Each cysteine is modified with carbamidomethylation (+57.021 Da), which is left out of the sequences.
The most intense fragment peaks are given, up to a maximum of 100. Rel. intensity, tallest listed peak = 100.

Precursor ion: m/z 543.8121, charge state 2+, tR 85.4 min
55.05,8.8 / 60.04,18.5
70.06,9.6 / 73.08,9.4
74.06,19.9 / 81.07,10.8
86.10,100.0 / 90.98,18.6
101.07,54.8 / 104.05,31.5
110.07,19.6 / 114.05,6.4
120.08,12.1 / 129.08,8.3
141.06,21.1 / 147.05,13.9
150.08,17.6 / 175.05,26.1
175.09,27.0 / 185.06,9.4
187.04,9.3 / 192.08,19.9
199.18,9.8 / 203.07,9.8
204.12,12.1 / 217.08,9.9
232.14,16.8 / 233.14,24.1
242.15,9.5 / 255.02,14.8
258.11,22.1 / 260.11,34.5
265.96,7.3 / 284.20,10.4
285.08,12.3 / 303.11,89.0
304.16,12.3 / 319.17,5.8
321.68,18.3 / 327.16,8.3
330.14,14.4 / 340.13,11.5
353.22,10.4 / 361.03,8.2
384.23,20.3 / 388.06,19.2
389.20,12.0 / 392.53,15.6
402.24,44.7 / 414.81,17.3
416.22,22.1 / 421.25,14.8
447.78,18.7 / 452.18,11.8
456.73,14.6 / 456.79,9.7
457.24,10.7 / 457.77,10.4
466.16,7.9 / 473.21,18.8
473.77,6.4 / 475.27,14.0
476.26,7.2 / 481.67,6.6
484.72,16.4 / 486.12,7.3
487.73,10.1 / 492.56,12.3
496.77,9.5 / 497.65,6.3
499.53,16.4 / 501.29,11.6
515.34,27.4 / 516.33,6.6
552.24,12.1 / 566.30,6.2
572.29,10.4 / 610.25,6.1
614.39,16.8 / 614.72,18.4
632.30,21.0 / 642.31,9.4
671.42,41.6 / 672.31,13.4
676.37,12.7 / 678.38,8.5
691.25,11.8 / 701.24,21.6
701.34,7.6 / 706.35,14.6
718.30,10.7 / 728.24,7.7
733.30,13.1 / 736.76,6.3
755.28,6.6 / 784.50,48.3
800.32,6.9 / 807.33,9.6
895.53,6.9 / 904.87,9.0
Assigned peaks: 232.14 y2, 402.24 y4, 515.34 y5, 614.39 y6, 671.42 y7, 784.50 y8, 456.79 y9 2+, 175.05 b1, 303.11 b2, 473.21 b4, 572.29 b5, 895.53 y9-NH3, 284.20 int. IGL, 86.10 immonium L/I, 101.07 immonium Q, 104.05 immonium M
Candidates, best first: {"[Carbamyl]-MQLGVIGLGR": "good, 90%"}
Mods: carbamylation on the N-terminus
Elemental formula: C46H83N15O13S
Precursor mass error: +7.4 ppm
Bond coverage: 7 of 9
From protein: 6-phosphogluconate dehydrogenase, NAD(+)-dependent, decarboxylating (gnd, I3R5R3)
Position in protein: 1-10
Organism: Haloferax mediterranei
Neutral mass: 1085.610 Da
Order not shown by the fragments: G7-L8, G9-R10

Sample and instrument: The sample derives from Haloferax mediterranei ATCC 33500. Recorded for this sample: strain: R-4 (ATCC 33500); material: membrane fraction (detergent micelles); genotype: wild type; treatment: anaerobic with 50 mM nitrate (denitrifying); time: 6 days anaerobic incubation; medium: 20% salt water with 0.5% yeast extract; extract: Triton X-100 solubilised membrane proteins; method: reversed-phase peptide LC, positive ESI QTOF, Auto MS/MS. The digesting enzyme was trypsin. Ion dissociation was performed by CID.